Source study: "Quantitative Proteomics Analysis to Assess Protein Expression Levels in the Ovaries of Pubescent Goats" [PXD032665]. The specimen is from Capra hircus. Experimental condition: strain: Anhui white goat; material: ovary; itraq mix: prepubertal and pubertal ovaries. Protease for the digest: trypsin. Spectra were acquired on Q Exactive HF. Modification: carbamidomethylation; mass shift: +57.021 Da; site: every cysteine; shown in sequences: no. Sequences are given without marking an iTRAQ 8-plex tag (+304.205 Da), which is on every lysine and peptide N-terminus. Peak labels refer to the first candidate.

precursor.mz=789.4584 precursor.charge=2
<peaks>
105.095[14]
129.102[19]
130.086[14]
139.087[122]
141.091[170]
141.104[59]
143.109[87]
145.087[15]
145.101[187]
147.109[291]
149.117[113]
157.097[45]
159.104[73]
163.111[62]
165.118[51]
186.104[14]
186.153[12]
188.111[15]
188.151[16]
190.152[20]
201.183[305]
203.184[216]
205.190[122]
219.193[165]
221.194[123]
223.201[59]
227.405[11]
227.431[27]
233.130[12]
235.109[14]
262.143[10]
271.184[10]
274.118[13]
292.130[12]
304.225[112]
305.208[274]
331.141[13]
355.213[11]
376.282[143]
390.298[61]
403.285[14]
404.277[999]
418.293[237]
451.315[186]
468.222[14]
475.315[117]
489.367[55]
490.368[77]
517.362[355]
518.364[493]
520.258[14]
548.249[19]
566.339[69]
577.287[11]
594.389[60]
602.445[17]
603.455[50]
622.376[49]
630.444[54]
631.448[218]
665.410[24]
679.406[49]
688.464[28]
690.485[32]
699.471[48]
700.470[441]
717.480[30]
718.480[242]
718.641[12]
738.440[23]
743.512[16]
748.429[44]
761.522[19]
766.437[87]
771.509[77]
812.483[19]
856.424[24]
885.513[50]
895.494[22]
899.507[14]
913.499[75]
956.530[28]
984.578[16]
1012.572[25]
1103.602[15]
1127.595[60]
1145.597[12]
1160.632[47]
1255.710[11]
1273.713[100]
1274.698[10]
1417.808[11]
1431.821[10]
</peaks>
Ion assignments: 305.208 = intact tag, 418.293 = b(1), 451.315 = y(1), 475.315 = b(2), 766.437 = b(5), 913.499 = b(6), 566.339 = y(2), 390.298 = a(1), 594.389 = a(3), 1127.595 = b(8), 885.513 = a(6), 622.376 = b(3), 679.406 = b(4), 1160.632 = y(8), 748.429 = b(5)-H2O, 956.530 = y(6), 1012.572 = b(7), 665.410 = y(3), 738.440 = a(5), 895.494 = b(6)-H2O, 812.483 = y(4), 984.578 = a(7), 1103.602 = y(7), 899.507 = y(5)
Peptide call: IGFGSFVDK
Certainty: tentative, 50%
Next best: LGFGSFVDK (tentative, 50%)